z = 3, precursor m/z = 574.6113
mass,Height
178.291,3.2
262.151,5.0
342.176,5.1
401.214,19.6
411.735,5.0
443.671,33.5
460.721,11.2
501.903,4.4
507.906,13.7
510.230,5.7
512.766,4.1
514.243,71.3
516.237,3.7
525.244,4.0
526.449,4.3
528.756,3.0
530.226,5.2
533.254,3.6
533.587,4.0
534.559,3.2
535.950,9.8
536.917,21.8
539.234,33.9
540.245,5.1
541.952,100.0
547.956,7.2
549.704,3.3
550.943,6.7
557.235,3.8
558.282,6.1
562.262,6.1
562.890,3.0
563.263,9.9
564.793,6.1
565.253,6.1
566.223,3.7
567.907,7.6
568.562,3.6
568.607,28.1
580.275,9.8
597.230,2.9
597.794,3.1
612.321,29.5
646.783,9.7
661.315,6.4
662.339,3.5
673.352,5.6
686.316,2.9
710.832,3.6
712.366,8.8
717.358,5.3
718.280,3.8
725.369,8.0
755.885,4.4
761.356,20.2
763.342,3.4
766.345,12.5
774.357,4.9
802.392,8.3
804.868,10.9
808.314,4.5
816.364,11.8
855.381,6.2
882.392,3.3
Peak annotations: 401.214: y3 +PER | 460.721: y7^2 | 525.244: y8^2 +E | 646.783: y10^2 +NE | 710.832: y11^2 +K | 761.356: y12^2 +T | 507.906: y12^3 | 804.868: y13^2 +S | 536.917: y13^3 | 673.352: b6 | 802.392: b7 +E | 661.315: b11^2 | 774.357: b13^2 +PE | 411.735: y7-H3PO4^2 | 516.237: y8-H2O^2 | 597.794: y10-H3PO4^2 | 712.366: y12-H3PO4^2 | 755.885: y13-H3PO4^2 | 612.321: b11-H3PO4^2 | 725.369: b13-H3PO4^2 | 541.952: precursor-H3PO4^3 | 568.607: precursor-H2O^3
ID: ISTKNEEPVRS[Phospho]PER (98%)
Formula: C68H117N22O28P
Calculated monoisotopic mass: 1720.8145 Da
Cleavages seen: 8 of 13
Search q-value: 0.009
Protein match: SWI/SNF complex subunit SMARCC1 (Smarcc1, P97496)
Stretches of unproven order: N5-E6, P8-S11, P12-E13

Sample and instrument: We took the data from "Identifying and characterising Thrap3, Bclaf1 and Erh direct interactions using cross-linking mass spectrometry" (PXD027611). The sample is from Mus musculus. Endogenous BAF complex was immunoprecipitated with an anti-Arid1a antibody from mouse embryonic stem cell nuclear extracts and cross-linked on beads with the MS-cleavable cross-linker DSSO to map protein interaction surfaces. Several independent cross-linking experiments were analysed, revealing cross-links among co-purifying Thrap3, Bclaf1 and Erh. Sample conditions: strain: mouse embryonic stem cells; material: nuclear extract; treatment: DSSO cross-linking; extract: anti-ARID1A immunoprecipitation, high-pH reversed-phase fractionated. The digest was prepared with trypsin. Recorded with CID fragmentation (instrument: Orbitrap Fusion Lumos).